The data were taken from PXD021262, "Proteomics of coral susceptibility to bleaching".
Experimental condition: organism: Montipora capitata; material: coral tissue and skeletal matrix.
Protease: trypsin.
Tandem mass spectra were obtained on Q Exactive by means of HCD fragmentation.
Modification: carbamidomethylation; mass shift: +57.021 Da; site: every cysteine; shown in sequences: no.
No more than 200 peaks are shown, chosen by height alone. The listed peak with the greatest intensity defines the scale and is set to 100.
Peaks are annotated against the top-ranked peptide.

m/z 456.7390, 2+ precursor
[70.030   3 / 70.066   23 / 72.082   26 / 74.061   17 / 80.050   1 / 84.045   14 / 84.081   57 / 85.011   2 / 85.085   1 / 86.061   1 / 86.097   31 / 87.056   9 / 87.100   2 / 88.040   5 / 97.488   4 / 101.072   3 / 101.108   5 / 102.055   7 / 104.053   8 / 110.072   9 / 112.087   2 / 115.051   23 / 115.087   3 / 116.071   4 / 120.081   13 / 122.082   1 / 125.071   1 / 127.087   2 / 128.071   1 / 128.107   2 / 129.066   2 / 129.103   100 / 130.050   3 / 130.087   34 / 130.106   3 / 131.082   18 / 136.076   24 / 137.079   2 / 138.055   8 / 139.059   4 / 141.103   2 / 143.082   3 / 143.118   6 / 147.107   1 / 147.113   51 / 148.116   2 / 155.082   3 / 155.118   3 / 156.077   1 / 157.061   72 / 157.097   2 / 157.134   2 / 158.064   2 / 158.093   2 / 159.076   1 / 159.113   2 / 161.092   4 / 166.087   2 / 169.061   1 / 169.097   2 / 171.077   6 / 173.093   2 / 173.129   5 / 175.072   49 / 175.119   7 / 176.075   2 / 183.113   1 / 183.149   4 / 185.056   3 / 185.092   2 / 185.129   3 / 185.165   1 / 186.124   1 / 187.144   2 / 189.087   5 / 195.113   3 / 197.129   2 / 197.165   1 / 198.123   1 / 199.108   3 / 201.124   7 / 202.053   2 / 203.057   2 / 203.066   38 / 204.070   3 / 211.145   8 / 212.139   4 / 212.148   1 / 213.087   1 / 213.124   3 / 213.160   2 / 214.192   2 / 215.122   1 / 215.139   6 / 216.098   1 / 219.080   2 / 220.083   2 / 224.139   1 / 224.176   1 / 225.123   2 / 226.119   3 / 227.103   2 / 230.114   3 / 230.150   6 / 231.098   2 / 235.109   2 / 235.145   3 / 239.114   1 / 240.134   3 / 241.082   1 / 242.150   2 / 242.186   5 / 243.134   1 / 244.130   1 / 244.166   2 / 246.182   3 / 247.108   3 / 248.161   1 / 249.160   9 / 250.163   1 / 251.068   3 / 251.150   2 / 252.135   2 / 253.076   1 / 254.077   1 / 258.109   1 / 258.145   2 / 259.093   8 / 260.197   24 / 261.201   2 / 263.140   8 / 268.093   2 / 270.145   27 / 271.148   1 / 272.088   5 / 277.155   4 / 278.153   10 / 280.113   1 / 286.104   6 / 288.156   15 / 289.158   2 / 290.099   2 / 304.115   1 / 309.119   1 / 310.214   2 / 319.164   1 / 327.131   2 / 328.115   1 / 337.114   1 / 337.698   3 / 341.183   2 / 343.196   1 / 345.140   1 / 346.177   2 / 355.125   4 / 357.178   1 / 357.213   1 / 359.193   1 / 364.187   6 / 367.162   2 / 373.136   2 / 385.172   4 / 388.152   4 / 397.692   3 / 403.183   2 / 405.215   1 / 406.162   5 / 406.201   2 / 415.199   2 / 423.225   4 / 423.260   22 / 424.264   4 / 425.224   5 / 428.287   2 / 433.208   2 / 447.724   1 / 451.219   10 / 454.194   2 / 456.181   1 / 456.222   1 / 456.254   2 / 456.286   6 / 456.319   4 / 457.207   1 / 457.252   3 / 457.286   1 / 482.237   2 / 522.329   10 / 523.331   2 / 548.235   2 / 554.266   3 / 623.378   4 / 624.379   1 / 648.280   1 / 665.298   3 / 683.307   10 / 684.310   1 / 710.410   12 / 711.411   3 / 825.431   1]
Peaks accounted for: y1 +K 147.11; y2 +I 260.20; y3 +Y 423.26; y4 +V 522.33; y5 +T 623.38; y6 +S 710.41; y7 +D 825.43; b2 +SD 203.07; b3 +S 290.10; y1-H2O 129.10; y1-NH3 130.09; y2-H2O 242.19; b2-H2O 185.06; b3-H2O 272.09; b4-H2O 373.14; a2 175.07; int(STV-H2O) 270.15; int(DST-H2O) 286.10; int(STV) 288.16; int(DST) 304.12; int(TVY-H2O) 346.18; int(TVY) 364.19; int(DSTV) 403.18; int(STVY) 451.22; imm V 72.08; imm T 74.06; imm K-NH3 84.08; imm L/I 86.10; imm D 88.04; imm K 101.11; imm Y 136.08; imm K-NH3 iso1 85.09; imm L/I iso1 87.10; y1-H2O iso1 130.11; imm Y iso1 137.08; y1 iso1 148.12; a2 iso1 176.08; b2 iso1 204.07; y2 iso1 261.20; int(STV-H2O) iso1 271.15; int(STV) iso1 289.16; y3 iso1 424.26; y4 iso1 523.33; y5 iso1 624.38; y6 iso1 711.41
Candidate peptides:
- SDSTVYIK [confident]
PTMs: none
Monoisotopic mass: 911.4600 Da
Mass error: +3.8 ppm
Share of listed intensity explained: 52%
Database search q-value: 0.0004
Observed mass: 911.463 Da
Stretches of unproven order: none